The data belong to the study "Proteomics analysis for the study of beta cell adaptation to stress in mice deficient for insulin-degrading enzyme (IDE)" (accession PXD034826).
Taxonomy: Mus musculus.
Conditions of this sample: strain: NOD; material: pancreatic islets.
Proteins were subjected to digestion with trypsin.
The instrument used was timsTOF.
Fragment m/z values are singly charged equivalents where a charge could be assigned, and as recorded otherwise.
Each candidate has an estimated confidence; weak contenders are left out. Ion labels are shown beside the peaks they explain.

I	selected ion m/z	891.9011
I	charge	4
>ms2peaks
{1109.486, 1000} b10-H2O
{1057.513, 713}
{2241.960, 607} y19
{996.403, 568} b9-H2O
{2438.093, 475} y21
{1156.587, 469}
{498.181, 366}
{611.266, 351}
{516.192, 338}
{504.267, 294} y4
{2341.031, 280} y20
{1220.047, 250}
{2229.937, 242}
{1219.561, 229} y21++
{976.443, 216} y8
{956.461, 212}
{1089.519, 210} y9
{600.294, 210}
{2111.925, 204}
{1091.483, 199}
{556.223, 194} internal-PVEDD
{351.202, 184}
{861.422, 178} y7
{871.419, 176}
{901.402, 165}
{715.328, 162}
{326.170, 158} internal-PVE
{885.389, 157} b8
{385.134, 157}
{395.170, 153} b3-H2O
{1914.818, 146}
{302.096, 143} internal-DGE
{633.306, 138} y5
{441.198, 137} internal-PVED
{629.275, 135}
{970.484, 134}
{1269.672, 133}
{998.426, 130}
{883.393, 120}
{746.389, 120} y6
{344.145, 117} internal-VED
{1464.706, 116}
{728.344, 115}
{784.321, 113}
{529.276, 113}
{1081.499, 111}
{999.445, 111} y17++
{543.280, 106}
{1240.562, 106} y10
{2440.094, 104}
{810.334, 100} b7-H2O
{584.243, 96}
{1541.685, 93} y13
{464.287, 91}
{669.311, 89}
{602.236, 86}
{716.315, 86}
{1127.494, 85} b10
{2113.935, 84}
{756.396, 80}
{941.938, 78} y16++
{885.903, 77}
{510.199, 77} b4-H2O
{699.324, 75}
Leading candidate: EPWDGKDGELPVEDDIDLSDVELDDLEKDEL + a sodium ion in place of a proton (+21.982 Da) (site open)
Chance of being right: 0.40
Observed mass: 3563.575 Da